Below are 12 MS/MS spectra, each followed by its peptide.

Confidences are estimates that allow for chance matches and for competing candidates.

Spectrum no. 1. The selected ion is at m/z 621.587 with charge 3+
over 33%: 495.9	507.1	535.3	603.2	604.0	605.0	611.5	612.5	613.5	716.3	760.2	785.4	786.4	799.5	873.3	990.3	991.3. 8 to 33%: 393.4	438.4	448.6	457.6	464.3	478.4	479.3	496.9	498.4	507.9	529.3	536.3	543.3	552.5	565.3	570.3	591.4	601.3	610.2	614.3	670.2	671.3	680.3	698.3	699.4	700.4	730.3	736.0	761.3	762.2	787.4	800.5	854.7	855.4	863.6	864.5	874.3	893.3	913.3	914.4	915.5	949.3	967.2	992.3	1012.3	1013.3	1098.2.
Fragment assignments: y5 = 601.3 | y6 +E = 730.3 | y7 +Y = 893.3 | y8 +P = 990.3 | y8^2+ = 495.9 | y9^2+ +L = 552.5 | y14^2+ = 799.5 | y15^2+ +Q = 863.6 | b7 = 760.2 | b8 +L = 873.3 | b13^2+ = 736.0 | b7 13C = 761.3 | b8 13C = 874.3 | y8 13C = 991.3
Leading candidate: HQSNSGC[Methylthio]LPYEHAPC[Methylthio]K 0.99
Modifications: methylthio (MMTS) blocking on C7 and methylthio (MMTS) blocking on C15
From protein: Peptidase C1A papain C-terminal domain-containing protein (BEMITA_LOCUS5335, A0A9P0A8C5)
Residues: 182-197

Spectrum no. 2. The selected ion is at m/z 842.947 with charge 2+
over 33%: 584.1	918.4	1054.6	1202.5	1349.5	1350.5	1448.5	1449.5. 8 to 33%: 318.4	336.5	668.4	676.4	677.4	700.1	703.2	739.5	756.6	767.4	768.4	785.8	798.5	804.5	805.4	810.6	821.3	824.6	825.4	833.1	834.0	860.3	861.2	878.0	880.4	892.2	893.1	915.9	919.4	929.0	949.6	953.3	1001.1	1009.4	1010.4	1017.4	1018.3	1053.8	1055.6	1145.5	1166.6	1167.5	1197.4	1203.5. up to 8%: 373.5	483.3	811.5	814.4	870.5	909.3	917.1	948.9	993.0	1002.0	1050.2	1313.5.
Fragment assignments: y6 = 676.4 | y7 +E = 805.4 | y8 +I = 918.4 | y9 +V = 1017.4 | y10 +Q = 1145.5 | y11 +G = 1202.5 | y12 +F = 1349.5 | y13 +V = 1448.5 | b4 = 483.3 | b6 +GQ = 668.4 | b7 +V = 767.4 | b8 +I = 880.4 | b9 +E = 1009.4 | b11 +GM = 1197.4 | parent-H2O^2+ = 834.0 | y6 13C = 677.4 | b7 13C = 768.4 | y8 13C = 919.4 | b9 13C = 1010.4 | y9 13C = 1018.3 | y11 13C = 1203.5 | y12 13C = 1350.5 | y13 13C = 1449.5
Leading candidate: HVVFGQVIEGMDVVR 0.99
Modifications: none

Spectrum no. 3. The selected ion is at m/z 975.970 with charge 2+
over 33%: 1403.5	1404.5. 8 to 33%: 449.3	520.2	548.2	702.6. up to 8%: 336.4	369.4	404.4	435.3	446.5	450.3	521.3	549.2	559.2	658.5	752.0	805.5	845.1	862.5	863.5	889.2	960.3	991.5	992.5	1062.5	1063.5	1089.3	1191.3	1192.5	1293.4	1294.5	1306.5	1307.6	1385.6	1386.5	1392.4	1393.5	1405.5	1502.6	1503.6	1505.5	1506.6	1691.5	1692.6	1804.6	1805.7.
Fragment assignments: y5 = 559.2 | y6 +V = 658.5 | y8 +GF = 862.5 | y9 +E = 991.5 | y10 +A = 1062.5 | y11 +E = 1191.3 | y12 +D = 1306.5 | y13 +P = 1403.5 | y13^2+ = 702.6 | y14 +V = 1502.6 | y14^2+ = 752.0 | b3 +IC[Methylthio]W = 449.3 | b4 +V = 548.2 | b7 +PDE = 889.2 | b8 +A = 960.3 | b9 +E = 1089.3 | b11 +GF = 1293.4 | b12 +V = 1392.4 | b13 +L = 1505.5 | b15 +GE = 1691.5 | b16 +I = 1804.6 | y13-H2O = 1385.6 | a4 = 520.2 | b3 13C = 450.3 | b4 13C = 549.2 | y8 13C = 863.5 | y9 13C = 992.5 | y10 13C = 1063.5 | b11 13C = 1294.5 | y12 13C = 1307.6 | b12 13C = 1393.5 | y13 13C = 1404.5 | y14 13C = 1503.6 | b13 13C = 1506.6 | b15 13C = 1692.6 | b16 13C = 1805.7
Leading candidate: IC[Methylthio]WVPDEAEGFVLGEIK 0.99
Modifications: methylthio (MMTS) blocking on C2
From protein: Myosin heavy chain, muscle (BEMITA_LOCUS1370, A0A9P0A0Z4)
Residues: 38-54

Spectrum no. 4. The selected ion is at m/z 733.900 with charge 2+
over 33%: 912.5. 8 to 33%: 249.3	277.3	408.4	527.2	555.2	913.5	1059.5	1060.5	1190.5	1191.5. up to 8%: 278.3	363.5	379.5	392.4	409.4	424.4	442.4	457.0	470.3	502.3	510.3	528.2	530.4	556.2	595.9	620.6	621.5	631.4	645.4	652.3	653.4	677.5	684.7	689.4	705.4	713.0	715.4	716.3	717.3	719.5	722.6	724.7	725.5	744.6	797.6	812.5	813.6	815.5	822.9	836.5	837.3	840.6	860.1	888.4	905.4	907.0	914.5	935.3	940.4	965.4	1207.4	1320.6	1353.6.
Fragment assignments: y5 = 631.4 | y6 +L = 744.6 | y7 +A = 815.5 | y8 +P = 912.5 | y8^2+ = 457.0 | y9 +F = 1059.5 | y9^2+ = 530.4 | y10 +M = 1190.5 | y10^2+ = 595.9 | y11^2+ +Y = 677.5 | b2 +LY = 277.3 | b4 +MF = 555.2 | b5 +P = 652.3 | b7 +AL = 836.5 | b8 +E = 965.4 | b6-H2O = 705.4 | a2 = 249.3 | a4 = 527.2 | b3 or y7^2+ = 408.4 | b4 13C = 556.2 | b5 13C = 653.4 | y8 13C = 913.5 | y9 13C = 1060.5 | y10 13C = 1191.5
Leading candidate: LYMFPALEEILK 0.99
Modifications: none
From protein: Lysine--tRNA ligase (BEMITA_LOCUS1720, A0A9P0A166)
Residues: 390-401

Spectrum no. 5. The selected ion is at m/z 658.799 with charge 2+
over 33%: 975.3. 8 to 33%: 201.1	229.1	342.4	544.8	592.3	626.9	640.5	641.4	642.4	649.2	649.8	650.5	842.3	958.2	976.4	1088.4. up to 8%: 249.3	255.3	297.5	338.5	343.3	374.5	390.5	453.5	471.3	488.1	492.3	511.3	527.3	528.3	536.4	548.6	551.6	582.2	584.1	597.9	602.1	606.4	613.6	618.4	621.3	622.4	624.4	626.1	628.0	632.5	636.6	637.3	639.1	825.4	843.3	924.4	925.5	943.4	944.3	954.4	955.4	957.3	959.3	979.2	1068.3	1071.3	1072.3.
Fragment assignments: y5 = 621.3 | y8 +PKE = 975.3 | y8^2+ = 488.1 | y9 +L = 1088.4 | y9^2+ = 544.8 | b2 +DL = 229.1 | b7 = 825.4 | b8 +E = 954.4 | y8-H2O = 957.3 | y8-NH3 = 958.2 | a2 = 201.1 | b10^2+ or y10-H2O^2+ = 592.3 | parent-H2O^2+ = 649.8 | parent-NH3^2+ = 650.5 | b8 13C = 955.4 | y8-NH3 13C = 959.3 | y8 13C = 976.4
Leading candidate: DLLPKEEENDD 0.99
Modifications: none
From protein: Uncharacterized protein (BEMITA_LOCUS9362, A0A9P0F727)
Residues: 174-184

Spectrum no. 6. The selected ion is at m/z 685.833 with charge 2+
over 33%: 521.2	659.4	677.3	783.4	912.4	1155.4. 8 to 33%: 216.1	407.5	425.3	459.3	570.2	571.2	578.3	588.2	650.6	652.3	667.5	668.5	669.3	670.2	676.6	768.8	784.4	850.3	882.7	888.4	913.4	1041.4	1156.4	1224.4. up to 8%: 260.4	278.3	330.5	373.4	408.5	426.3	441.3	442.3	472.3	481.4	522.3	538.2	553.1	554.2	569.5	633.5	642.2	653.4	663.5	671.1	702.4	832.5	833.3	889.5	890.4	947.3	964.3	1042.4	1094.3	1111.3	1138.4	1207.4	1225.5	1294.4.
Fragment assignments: y2 +LK = 260.4 | y3 +F = 407.5 | y4 +N = 521.2 | y6 +VY = 783.4 | y7 +E = 912.4 | y8 +E = 1041.4 | y9 +N = 1155.4 | y9^2+ = 578.3 | y10^2+ +Q = 642.2 | b2 +SQ = 216.1 | b4 +NE = 459.3 | b5 +E = 588.2 | b7 +VY = 850.3 | b8 +N = 964.3 | b9 +F = 1111.3 | b10 +L = 1224.4 | y9-NH3 = 1138.4 | b4-H2O = 441.3 | b4-NH3 = 442.3 | b5-H2O = 570.2 | b7-H2O = 832.5 | b7-NH3 = 833.3 | b8-NH3 = 947.3 | b9-NH3 = 1094.3 | b10-NH3 = 1207.4 | parent-H2O^2+ = 676.6 | y3 13C = 408.5 | y4 13C = 522.3 | y6 13C = 784.4 | y7 13C = 913.4 | y8 13C = 1042.4 | y9 13C = 1156.4 | b10 13C = 1225.5
Leading candidate: SQNEEVYNFLK 0.99
Modifications: none

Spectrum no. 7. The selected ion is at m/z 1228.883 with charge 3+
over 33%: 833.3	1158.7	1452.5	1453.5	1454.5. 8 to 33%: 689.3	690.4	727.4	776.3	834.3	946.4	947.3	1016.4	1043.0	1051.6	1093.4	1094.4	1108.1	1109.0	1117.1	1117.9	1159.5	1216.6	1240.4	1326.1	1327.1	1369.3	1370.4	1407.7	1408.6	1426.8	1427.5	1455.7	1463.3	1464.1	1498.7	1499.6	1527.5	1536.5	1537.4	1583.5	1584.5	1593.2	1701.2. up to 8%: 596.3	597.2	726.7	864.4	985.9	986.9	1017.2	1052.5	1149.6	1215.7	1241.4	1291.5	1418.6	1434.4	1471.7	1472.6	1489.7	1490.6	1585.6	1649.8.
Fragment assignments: y6 = 689.3 | y7 +S = 776.3 | y8 +G = 833.3 | y9 +L = 946.4 | y10 +F = 1093.4 | y11 +F = 1240.4 | y13 +PD = 1452.5 | y13^2+ = 726.7 | y14 +M = 1583.5 | y21^2+ = 1158.7 | y24^2+ +AC[Methylthio]D = 1326.1 | y25^2+ +Y = 1407.7 | y26^2+ +Q = 1471.7 | y27^2+ +E = 1536.5 | y28^2+ +L = 1593.2 | y29^2+ +N = 1649.8 | b12 = 1369.3 | b19^2+ = 1051.6 | b20^2+ +M = 1117.1 | b24^2+ = 1370.4 | b25^2+ +L = 1426.8 | b27^2+ +GS = 1498.7 | y21-H2O^2+ = 1149.6 | b6-H2O = 596.3 | b6-NH3 = 597.2 | b9-H2O = 1016.4 | b16-H2O^2+ = 864.4 | b18-H2O^2+ = 985.9 | b20-H2O^2+ = 1108.1 | b27-H2O^2+ = 1489.7 | y6 13C = 690.4 | y8 13C = 834.3 | y9 13C = 947.3 | b9-H2O 13C = 1017.2 | y10 13C = 1094.4 | y11 13C = 1241.4 | y13 13C = 1453.5 | y14 13C = 1584.5
Leading candidate: EGVTNLEQYAC[Methylthio]DPAHANELMPDFFLGSPSDQSR 0.90
Modifications: methylthio (MMTS) blocking on C11
From protein: Hydroxysteroid dehydrogenase-like protein 2 (BEMITA_LOCUS8450, A0A9P0AFU0)
Residues: 253-285

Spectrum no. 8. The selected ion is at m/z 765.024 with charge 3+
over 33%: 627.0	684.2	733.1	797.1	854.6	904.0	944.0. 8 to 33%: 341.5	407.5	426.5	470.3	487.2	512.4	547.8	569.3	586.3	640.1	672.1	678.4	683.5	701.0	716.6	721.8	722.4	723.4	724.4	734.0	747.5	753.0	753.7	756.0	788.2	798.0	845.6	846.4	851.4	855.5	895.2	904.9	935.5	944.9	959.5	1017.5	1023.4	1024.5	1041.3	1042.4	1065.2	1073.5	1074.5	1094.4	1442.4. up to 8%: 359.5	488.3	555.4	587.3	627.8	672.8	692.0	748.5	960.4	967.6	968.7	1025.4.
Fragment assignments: y6 = 723.4 | y7 +K = 851.4 | y7^2+ = 426.5 | y10 +AGD = 1094.4 | y10^2+ = 547.8 | y12^2+ +SA = 627.0 | y14^2+ +PD = 733.1 | y15^2+ +K = 797.1 | y16^2+ +D = 854.6 | y17^2+ +V = 904.0 | b4 = 487.2 | b5 +V = 586.3 | b9 = 1041.3 | b14^2+ = 721.8 | b18^2+ = 944.0 | b19^2+ +F = 1017.5 | y16-H2O^2+ = 845.6 | b5-NH3 = 569.3 | b20-H2O^2+ = 1065.2 | y9^2+ or b9-H2O^2+ = 512.4 | y9 or b9-H2O = 1023.4 | b4 13C = 488.3 | b5 13C = 587.3 | b9 13C = 1042.4
Leading candidate: [Acetyl]-SDNQVDKPDSAAGDKNSDFIK 0.99
Modifications: acetylation on the N-terminus
From protein: Small ubiquitin-related modifier (BEMITA_LOCUS8636, A0A9P0AA10)
Residues: 2-22

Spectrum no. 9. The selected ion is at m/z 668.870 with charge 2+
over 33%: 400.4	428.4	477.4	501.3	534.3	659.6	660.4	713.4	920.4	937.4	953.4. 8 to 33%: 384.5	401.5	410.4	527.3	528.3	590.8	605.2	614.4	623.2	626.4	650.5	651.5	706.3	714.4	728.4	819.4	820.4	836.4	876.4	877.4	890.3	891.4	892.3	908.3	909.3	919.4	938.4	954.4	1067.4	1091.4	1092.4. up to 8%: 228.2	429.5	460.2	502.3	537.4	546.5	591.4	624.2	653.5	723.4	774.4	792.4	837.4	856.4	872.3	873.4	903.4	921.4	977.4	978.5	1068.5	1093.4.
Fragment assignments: y4 = 400.4 | y5 +T = 501.3 | y6 +L = 614.4 | y7 +N = 728.4 | y8 +Q = 856.4 | y9 +P = 953.4 | y9^2+ = 477.4 | y10 +N = 1067.4 | y10^2+ = 534.3 | y11^2+ +L = 590.8 | b7 = 723.4 | b8 +L = 836.4 | b9 +T = 937.4 | b11 +PG = 1091.4 | y2-H2O = 228.2 | b7-NH3 = 706.3 | b8-NH3 = 819.4 | b9-H2O = 919.4 | b9-NH3 = 920.4 | parent-H2O^2+ = 659.6 | y4 13C = 401.5 | y5 13C = 502.3 | b8-NH3 13C = 820.4 | b8 13C = 837.4 | b9-NH3 13C = 921.4 | b9 13C = 938.4 | y9 13C = 954.4 | y10 13C = 1068.5 | b11 13C = 1092.4
Leading candidate: GVLNPQNLTPGAR 0.99
Modifications: none
From protein: PDZ and LIM domain protein Zasp (BEMITA_LOCUS6329, A0A9P0CF36)
Residues: 1596-1608

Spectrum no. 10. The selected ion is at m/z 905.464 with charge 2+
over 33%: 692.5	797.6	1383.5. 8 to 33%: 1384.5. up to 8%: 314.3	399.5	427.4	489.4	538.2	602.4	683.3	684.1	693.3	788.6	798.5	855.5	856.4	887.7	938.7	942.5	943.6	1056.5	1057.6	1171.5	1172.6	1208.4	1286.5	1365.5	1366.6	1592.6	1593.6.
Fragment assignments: y5 = 489.4 | y6 +I = 602.4 | y9 +GPV = 855.5 | y10 +S = 942.5 | y11 +N = 1056.5 | y12 +D = 1171.5 | y14 +PD = 1383.5 | y14^2+ = 692.5 | y16 +PI = 1593.6 | y16^2+ = 797.6 | b12 = 1208.4 | b16 = 1592.6 | y16-H2O^2+ = 788.6 | y9 13C = 856.4 | y10 13C = 943.6 | y11 13C = 1057.6 | y12 13C = 1172.6 | y14 13C = 1384.5
Leading candidate: SEPIPDDNSGPVITAVAK 0.99
Modifications: none
From protein: Protein disulfide-isomerase (BEMITA_LOCUS10188, A0A9P0F4F9)
Residues: 354-371

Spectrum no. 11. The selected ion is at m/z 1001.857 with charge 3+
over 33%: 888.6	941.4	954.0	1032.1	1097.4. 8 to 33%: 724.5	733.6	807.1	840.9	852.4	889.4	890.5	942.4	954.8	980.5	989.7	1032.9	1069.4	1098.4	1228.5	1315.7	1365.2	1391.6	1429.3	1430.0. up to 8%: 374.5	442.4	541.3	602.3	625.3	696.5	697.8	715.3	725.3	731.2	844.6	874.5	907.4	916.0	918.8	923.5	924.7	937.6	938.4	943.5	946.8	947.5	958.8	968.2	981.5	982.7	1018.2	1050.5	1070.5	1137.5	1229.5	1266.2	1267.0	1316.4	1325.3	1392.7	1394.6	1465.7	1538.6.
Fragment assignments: y5 = 602.3 | y6 +E = 731.2 | y8 +PI = 941.4 | y10 +VG = 1097.4 | y11 +M = 1228.5 | y12 +Y = 1391.6 | y13 +F = 1538.6 | y17^2+ = 968.2 | y23^2+ = 1325.3 | b5 = 541.3 | b9 = 1069.4 | b12 +PEV = 1394.6 | b12^2+ = 697.8 | b13 +A = 1465.7 | b13^2+ = 733.6 | b14^2+ +F = 807.1 | b15^2+ +Y = 888.6 | b16^2+ +M = 954.0 | b18^2+ +VG = 1032.1 | b22^2+ = 1266.2 | b23^2+ +V = 1315.7 | b24^2+ +V = 1365.2 | b25^2+ +Q = 1429.3 | y8-H2O = 923.5 | b13-H2O^2+ = 724.5 | y8 13C = 942.4 | b9 13C = 1070.5 | y10 13C = 1098.4 | y11 13C = 1229.5 | y12 13C = 1392.7
Leading candidate: ILKGEYDHLPEVAFYMVGPIEEVVQK 0.99
Modifications: none

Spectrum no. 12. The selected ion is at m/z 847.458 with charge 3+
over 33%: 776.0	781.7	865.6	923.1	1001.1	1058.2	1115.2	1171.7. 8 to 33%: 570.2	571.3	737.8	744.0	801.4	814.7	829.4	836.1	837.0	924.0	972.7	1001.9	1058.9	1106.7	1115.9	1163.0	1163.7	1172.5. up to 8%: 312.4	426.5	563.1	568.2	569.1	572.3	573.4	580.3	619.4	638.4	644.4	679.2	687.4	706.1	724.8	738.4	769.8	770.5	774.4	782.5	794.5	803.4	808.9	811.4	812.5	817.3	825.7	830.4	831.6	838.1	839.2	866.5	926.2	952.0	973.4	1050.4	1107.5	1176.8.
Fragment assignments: y6 = 638.4 | y11^2+ = 644.4 | y14^2+ +QSV = 801.4 | y16^2+ +GA = 865.6 | y17^2+ +D = 923.1 | y18^2+ +V = 972.7 | y19^2+ +G = 1001.1 | y20^2+ +N = 1058.2 | y21^2+ +N = 1115.2 | y21^3+ = 744.0 | y22^2+ +I = 1171.7 | y22^3+ = 781.7 | y23^3+ +V = 814.7 | b3 +VVI = 312.4 | b8 = 811.4 | b18^2+ = 952.0 | b6-NH3 = 580.3 | b8-NH3 = 794.5
Leading candidate: VVINNGVDGAQSVYHLHVHVLGGR 0.99
Modifications: none
From protein: HIT domain-containing protein (BEMITA_LOCUS6430, A0A9P0F3I8)
Residues: 133-156

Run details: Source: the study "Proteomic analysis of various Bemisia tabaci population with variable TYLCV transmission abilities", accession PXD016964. Material from Bemisia tabaci was analysed. Recorded for this sample: material: whole adult insects; medium: cotton seedlings. Proteins were cut into peptides with trypsin. The instrument in this experiment was LTQ Orbitrap Velos. MS2 resolution: low (0.5 m/z tolerance).